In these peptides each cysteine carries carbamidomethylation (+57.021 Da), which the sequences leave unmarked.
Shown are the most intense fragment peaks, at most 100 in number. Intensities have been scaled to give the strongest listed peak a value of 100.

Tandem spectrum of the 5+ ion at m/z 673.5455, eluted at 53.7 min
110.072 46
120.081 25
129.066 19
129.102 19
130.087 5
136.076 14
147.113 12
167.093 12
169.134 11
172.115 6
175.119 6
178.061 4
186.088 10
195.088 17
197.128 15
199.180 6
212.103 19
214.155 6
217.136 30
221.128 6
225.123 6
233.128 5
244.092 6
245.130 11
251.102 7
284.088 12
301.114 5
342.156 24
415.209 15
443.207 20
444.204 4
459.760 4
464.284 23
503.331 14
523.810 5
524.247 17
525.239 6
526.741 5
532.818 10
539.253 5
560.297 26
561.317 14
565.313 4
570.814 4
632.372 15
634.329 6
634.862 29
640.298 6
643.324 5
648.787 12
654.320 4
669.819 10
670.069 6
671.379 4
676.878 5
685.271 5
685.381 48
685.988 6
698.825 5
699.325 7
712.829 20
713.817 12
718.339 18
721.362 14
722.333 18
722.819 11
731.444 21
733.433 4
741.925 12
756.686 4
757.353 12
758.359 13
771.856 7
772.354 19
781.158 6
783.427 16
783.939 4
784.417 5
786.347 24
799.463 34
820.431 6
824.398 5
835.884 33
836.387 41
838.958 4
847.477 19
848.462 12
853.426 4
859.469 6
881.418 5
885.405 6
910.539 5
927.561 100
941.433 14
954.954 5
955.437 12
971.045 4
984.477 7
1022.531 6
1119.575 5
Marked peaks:
147.113 → y1 +K
503.331 → y4 +SLR
632.372 → y5 +E
731.444 → y6 +V
927.561 → y8 +PV
464.284 → y8^2
532.818 → y9^2 +H
561.317 → y10^2 +G
634.862 → y11^2 +F
685.381 → y12^2 +T
741.925 → y13^2 +I
847.477 → y15^2 +PN
565.313 → y15^3
129.066 → b2 +GA
244.092 → b3 +D
885.405 → b8
443.207 → b8^2
984.477 → b9 +V
712.829 → b13^2
786.347 → b14^2 +F
835.884 → b15^2 +V
941.433 → b17^2 +PN
699.325 → b19^3 +IT
129.102 → y1-H2O
130.087 → y1-NH3
910.539 → y8-NH3
523.810 → y9-H2O^2
676.878 → y12-NH3^2
838.958 → y15-NH3^2
167.093 → int(GH-CO)
169.134 → int(VP-CO)
195.088 → int(GH)
197.128 → int(VP)
212.103 → int(PN)
342.156 → int(GHF)
110.072 → immonium H
120.081 → immonium F
136.076 → immonium Y
836.387 → b15^2 iso1
Candidates, best first: {"GADYLHLDVMDGHFVPNITFGHPVVESLRK": "almost certain"}
Elemental formula: C153H231N41O43S | Calculated mass: 3362.6870 Da | Precursor mass error: +1.2 ppm

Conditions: The sample analysed here came from Homo sapiens. Peptide fragmentation: HCD.